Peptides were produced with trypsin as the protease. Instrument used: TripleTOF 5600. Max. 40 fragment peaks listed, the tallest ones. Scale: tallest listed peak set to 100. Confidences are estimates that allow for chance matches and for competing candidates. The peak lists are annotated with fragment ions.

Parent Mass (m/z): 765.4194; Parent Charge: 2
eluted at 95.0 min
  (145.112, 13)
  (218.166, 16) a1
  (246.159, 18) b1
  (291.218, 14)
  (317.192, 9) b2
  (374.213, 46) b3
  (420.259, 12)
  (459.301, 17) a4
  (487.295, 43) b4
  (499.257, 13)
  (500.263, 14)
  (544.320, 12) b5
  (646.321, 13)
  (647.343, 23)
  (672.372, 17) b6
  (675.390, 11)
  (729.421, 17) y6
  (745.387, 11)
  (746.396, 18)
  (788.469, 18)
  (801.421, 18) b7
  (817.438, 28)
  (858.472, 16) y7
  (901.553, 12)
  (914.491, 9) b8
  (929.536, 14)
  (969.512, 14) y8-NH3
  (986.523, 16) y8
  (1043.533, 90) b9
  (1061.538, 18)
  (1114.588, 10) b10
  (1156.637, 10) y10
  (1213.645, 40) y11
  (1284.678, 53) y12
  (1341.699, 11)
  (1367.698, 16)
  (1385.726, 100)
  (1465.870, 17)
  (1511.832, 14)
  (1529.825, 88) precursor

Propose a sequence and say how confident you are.
(itraq4)-TAGIGQELEALQR
Confidence: 0.99

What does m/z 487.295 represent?
m/z 487.295 corresponds to b4, i.e. the first 4 residues (TAGI), charge 1+.

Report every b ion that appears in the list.
b1, b2, b3, b4, b5, b6, b7, b8, b9 and b10.